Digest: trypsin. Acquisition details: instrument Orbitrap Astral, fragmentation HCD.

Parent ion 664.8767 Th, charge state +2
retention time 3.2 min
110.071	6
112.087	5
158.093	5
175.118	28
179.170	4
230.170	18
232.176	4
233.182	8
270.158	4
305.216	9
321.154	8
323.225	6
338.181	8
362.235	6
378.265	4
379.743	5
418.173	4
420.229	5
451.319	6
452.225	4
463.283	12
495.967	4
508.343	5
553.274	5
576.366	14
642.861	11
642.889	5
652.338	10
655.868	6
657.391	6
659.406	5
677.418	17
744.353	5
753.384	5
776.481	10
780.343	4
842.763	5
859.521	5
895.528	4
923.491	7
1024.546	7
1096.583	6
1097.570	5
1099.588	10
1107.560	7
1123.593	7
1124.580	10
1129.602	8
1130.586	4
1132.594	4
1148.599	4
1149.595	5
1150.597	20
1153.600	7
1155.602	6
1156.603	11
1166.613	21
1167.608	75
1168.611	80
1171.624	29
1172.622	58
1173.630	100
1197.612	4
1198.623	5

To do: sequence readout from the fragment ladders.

The precursor ion (m/z 664.8767, charge 2+) has a neutral mass of 1327.739 Da.

Here is the y series, read from the C-terminus and starting from water plus a proton (19.018):
y1 175.118: +156.100 = R
y2 338.181: +163.063 = Y
y3 452.225: +114.044 = N
y4 553.274: +101.049 = T
y5 652.338: +99.064 = V
y6 753.384: +101.046 = T
MH+ minus the last y ion: 575.36 = a stretch that the mass alone does not identify

Reading from the N-terminal end, the b series starts at a proton (1.007):
b1 362.235: +361.228 = G with the terminal +304.21
b2 463.283: +101.048 = T
b3 576.366: +113.083 = L/I
b4 677.418: +101.052 = T
b5 776.481: +99.063 = V

The peptide assignment is (+304.21)-GTLTVTNYR, for which the calculated mass is 1327.742 Da. The ladders do not distinguish L from I.

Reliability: 99%
Fragment ions: imm R-NH3 = 112.087; y1-NH3+ = 158.093; y1+ = 175.118; tag ion = 305.216; y2-NH3+ = 321.154; y2+ = 338.181; b1+ = 362.235; y3+ = 452.225; b2+ = 463.283; y4+ = 553.274; b3+ = 576.366; y5+ = 652.338; prec-H2O++ = 655.868; b4-H2O+ = 659.406; b4+ = 677.418; y6+ = 753.384; b5+ = 776.481; b6-H2O+ = 859.521